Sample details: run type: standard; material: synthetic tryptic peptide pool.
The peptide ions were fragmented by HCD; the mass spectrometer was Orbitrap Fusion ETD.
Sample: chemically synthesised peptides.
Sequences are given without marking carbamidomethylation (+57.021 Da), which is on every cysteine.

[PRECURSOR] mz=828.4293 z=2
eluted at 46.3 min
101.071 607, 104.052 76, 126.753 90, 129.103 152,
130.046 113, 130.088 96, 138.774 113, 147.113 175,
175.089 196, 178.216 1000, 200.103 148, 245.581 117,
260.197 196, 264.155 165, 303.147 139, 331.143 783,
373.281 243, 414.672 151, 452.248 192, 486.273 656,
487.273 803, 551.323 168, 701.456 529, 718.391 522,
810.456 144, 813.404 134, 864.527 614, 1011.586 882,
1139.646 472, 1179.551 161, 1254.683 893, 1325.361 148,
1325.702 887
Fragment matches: 147.11 -> y1; 260.20 -> y2; 373.28 -> y3; 701.46 -> y6; 864.53 -> y7; 1011.59 -> y8; 1139.65 -> y9; 1254.68 -> y10; 1325.70 -> y11; 331.14 -> b3; 129.10 -> y1-H2O; 130.09 -> y1-NH3; 175.09 -> a2; 303.15 -> a3; 200.10 -> internal-AQ; 101.07 -> Q immonium; 104.05 -> M immonium
Candidate peptides:
  MAQADQFYSQILLK (99%)
Elemental formula: C75H118N18O22S
Theoretical neutral mass: 1654.8389 Da
Error: +3.1 ppm
Explained intensity: 60%
Neutral mass: 1654.844 Da
Order not shown by the fragments: M1-Q3, S9-I11